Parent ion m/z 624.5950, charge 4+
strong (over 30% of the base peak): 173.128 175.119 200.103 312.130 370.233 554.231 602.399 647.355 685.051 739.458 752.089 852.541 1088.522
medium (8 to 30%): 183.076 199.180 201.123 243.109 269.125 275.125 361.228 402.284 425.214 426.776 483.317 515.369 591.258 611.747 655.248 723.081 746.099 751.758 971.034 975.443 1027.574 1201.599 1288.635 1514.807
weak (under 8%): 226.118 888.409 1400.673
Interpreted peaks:
- y_1 +R, 175.119
- y_3 +VK, 402.284
- y_4 +I, 515.369
- y_5 +S, 602.399
- y_6 +H, 739.458
- y_6++, 370.233
- y_7 +L, 852.541
- y_7++, 426.776
- y_8++ +I, 483.317
- y_17+++, 647.355
- y_18+++ +L, 685.051
- y_20+++ +SL, 751.758
- b_2 +[Carbamyl]-AQ, 243.109
- y_6-H2O++, 361.228
- b_3-H2O, 312.130
- b_4-H2O, 425.214
- int. SL-CO, 173.128
- int. SL, 201.123
Sequence: [Carbamyl]-AQSLLSTDREASIDILHSIVKR
Confidence: high, 90%
Mods: carbamylation on the N-terminus
Cleavages seen: 10 of 21
Measured neutral mass: 2494.351 Da
Residues the ladder does not order: A1-Q2, S3-L4, S6-D14, V20-K21

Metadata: Source organism: Homo sapiens. Conditions of this sample: material: lung tissue; clinical group: adjacent non-tumor lung; method: label-free LC-MS/MS, Q Exactive, basic reversed-phase fractionation; fraction: bRPLC fraction 02. Digest: trypsin. For these spectra the fragmentation method was HCD.